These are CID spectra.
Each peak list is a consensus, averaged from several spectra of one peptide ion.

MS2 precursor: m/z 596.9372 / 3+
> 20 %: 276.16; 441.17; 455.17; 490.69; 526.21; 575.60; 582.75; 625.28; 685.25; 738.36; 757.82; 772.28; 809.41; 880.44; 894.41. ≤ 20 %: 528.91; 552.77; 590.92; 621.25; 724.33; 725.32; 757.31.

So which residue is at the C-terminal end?
It is arginine (R).

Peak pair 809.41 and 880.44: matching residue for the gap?
It works out to 71.03, which fits alanine (A) (residue mass 71.04).

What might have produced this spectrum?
{"M(+15.99)GHDLDSHAAIFSDTR": 0.99}

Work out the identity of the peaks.
276.16 is y2, 455.17 is b8²⁺, 490.69 is b9²⁺, 526.21 is b10²⁺, 528.91 is y14³⁺, 552.77 is y10²⁺, 575.60 is precursor-CH4SO³⁺, 582.75 is b11²⁺, 590.92 is precursor-H2O³⁺, 621.25 is b6-CH4SO, 625.28 is y5, 685.25 is b6, 724.33 is y13²⁺, 738.36 is y6, 757.31 is b14²⁺, 757.82 is b14²⁺ M+1, 772.28 is b7, 809.41 is y7, 880.44 is y8